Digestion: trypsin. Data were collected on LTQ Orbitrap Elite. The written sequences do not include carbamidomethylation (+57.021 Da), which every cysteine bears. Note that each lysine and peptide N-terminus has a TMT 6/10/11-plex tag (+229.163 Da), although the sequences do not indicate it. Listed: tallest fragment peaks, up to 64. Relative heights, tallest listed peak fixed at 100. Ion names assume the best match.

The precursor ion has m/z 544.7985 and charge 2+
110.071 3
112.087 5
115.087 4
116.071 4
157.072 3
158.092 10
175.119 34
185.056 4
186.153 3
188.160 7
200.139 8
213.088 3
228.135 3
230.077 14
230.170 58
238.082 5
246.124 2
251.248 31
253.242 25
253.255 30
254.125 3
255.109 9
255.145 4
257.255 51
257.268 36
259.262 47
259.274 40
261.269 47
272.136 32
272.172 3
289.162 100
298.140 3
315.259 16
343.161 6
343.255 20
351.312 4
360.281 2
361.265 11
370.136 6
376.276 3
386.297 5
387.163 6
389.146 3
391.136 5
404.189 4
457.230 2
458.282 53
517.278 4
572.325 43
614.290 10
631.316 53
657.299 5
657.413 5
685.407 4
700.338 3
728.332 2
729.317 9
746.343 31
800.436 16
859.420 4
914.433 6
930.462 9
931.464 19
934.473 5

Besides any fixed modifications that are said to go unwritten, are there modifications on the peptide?
No.

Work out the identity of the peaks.
- immonium R-NH3, 112.087
- y1-NH3, 158.092
- y1, 175.119
- int. NI-CO, 200.139
- int. NI, 228.135
- int. DN, 230.077
- intact tag, 230.170
- y2-NH3, 272.136
- y2, 289.162
- a1, 315.259
- int. DNI, 343.161
- b1, 343.255
- y3-NH3, 387.163
- y3, 404.189
- b2, 458.282
- y4, 517.278
- b3, 572.325
- y5-NH3, 614.290
- y5, 631.316
- a4, 657.413
- b4, 685.407
- y6-H2O, 728.332
- y6-NH3, 729.317
- y6, 746.343
- b5, 800.436

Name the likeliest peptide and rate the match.
LDNIDNR
Confidence in the match: very high

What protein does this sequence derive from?
Hemicentin (MGAL_10B080493, A0A8B6D6P0), residues 1686 to 1692.

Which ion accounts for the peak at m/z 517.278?
m/z 517.278: y4, the last 4 residues (IDNR), charge 1+.